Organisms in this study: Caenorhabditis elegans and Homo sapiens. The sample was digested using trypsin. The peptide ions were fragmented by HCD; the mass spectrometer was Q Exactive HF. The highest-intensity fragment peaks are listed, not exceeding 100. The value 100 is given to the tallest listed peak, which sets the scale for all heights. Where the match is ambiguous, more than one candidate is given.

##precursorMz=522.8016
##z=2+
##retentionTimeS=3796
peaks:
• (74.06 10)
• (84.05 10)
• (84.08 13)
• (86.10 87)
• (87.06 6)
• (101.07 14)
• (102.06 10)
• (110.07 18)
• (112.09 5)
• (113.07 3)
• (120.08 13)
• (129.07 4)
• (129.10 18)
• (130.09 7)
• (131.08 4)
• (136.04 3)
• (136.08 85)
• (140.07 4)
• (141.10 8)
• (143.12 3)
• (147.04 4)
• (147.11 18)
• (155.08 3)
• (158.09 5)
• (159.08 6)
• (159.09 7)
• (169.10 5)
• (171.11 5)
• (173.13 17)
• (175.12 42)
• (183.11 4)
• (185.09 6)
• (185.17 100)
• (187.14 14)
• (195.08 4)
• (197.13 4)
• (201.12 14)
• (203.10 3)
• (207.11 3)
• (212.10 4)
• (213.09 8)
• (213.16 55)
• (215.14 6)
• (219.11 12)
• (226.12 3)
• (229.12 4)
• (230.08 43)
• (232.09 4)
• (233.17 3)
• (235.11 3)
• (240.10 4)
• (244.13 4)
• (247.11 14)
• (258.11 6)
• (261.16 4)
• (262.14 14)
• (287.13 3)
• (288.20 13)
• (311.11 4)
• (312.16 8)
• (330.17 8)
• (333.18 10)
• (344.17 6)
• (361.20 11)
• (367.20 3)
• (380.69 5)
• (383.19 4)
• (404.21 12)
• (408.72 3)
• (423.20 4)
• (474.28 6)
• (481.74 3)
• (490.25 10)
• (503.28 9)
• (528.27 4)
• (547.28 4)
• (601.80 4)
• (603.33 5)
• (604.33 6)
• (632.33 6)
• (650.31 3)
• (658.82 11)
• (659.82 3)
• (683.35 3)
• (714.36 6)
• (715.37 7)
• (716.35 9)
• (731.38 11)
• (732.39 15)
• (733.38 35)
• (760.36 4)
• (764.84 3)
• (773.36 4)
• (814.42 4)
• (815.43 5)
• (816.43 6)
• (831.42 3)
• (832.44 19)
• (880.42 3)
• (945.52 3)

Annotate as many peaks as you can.
185.17 -> a2 | 86.10 -> immonium L/I | 213.16 -> b2 | 832.44 -> y8 | 147.11 -> y1 | 129.10 -> y1-H2O | 262.14 -> y2 | 84.08 -> immonium K-NH3 | 404.21 -> y4 | 102.06 -> immonium E | 84.05 -> immonium E-H2O | 333.18 -> y3 | 74.06 -> immonium T | 503.28 -> y5 | 330.17 -> VTE internal | 312.16 -> VTE-H2O internal | 130.09 -> y1-NH3 | 715.37 -> y7-H2O | 258.11 -> AAD internal | 632.33 -> y6 | 244.13 -> y2-H2O | 945.52 -> y9

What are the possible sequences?
* VLVTEVAADK (high, 99%)

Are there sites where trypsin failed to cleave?
The peptide contains none.

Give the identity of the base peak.
m/z 185.17 is assigned as a2, that is, the first 2 residues (VL), charge 1+, minus CO.